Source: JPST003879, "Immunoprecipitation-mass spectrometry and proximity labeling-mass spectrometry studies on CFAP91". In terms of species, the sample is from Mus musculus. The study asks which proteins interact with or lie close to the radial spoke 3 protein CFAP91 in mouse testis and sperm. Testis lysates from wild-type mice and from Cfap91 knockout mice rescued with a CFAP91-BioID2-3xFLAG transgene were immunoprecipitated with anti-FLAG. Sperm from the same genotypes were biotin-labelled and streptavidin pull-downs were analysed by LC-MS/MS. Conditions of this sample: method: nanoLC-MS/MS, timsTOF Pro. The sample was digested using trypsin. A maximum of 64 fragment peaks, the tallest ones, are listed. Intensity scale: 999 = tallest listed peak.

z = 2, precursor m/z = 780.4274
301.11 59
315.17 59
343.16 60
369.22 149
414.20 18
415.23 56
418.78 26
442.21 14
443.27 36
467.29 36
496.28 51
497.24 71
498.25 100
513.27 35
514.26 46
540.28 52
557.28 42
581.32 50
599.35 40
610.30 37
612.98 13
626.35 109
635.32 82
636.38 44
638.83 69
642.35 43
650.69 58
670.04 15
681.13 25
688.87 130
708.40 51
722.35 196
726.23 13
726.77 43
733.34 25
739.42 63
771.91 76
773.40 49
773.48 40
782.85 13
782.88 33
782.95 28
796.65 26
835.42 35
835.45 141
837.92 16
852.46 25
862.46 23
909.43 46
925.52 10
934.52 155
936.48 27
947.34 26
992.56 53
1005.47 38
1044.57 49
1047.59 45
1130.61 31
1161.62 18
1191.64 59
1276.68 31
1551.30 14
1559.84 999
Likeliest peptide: ALVDNIVISHEPPR
ID confidence: 99%
PTMs: none | Error: -4.2 ppm | Explained intensity: 58% | Bond coverage: 8 of 13 | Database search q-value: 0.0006 | Source protein: Cilia- and flagella-associated protein 251 (Cfap251, E9Q743) | Taxon: Mus musculus | Observed mass: 1558.840 Da | Termini: one end was not made by the enzyme
Peak labels:
| m/z | ion |
|---|---|
| 369.22 | y3 |
| 635.32 | y5 |
| 722.35 | y6 |
| 835.45 | y7 |
| 934.52 | y8 |
| 1047.59 | y9 |
| 1161.62 | y10 |
| 581.32 | y10²⁺ |
| 1276.68 | y11 |
| 638.83 | y11²⁺ |
| 513.27 | b5 |
| 626.35 | b6 |
| 925.52 | b9 |
| 1191.64 | b11 |
| 708.40 | b7-NH3 |
| 1044.57 | b10-H2O |
| 771.91 | p-NH3²⁺ |
| 1559.84 | p |
| 343.16 | internal DNI |